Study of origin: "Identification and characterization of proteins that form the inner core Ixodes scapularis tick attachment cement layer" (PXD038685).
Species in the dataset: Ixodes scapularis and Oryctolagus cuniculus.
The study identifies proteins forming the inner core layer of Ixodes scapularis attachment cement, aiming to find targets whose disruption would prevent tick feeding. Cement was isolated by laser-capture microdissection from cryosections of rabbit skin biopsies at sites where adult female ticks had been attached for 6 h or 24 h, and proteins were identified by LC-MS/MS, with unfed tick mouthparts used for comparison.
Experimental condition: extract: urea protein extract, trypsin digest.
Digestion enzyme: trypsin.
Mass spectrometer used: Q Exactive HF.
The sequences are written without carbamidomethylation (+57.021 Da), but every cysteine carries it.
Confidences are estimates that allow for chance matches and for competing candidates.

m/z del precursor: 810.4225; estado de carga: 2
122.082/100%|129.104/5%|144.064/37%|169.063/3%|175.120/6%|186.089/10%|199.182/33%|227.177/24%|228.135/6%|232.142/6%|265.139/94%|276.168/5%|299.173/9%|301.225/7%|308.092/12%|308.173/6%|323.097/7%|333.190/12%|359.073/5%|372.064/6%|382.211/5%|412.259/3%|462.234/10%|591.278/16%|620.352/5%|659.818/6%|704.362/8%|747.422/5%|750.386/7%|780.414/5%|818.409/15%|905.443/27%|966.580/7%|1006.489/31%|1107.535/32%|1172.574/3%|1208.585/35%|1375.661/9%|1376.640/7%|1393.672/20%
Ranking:
1) ILGQTTTSNLEETGR - very strong, 99%
Theoretical neutral mass: 1618.8162 Da | Matched intensity: 50% | Bond coverage: 12 of 14 | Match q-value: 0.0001 | Species: Ixodes scapularis | Order not fixed by the main ion series: G3-Q4
Marked peaks: {"y11": 1208.585, "a2": 199.182, "y10": 1107.535, "y9": 1006.489, "y8": 905.443, "b2": 227.177, "y13": 1393.672, "y5": 591.278, "y7": 818.409, "y3": 333.190, "y4": 462.234, "internal-GQ": 186.089, "internal-LGQ": 299.173, "y13-H2O": 1375.661, "y6": 704.362, "y13-NH3": 1376.640, "y1": 175.120, "internal-NL": 228.135, "y2": 232.142, "y12-H2O^2+": 659.818, "b4": 412.259}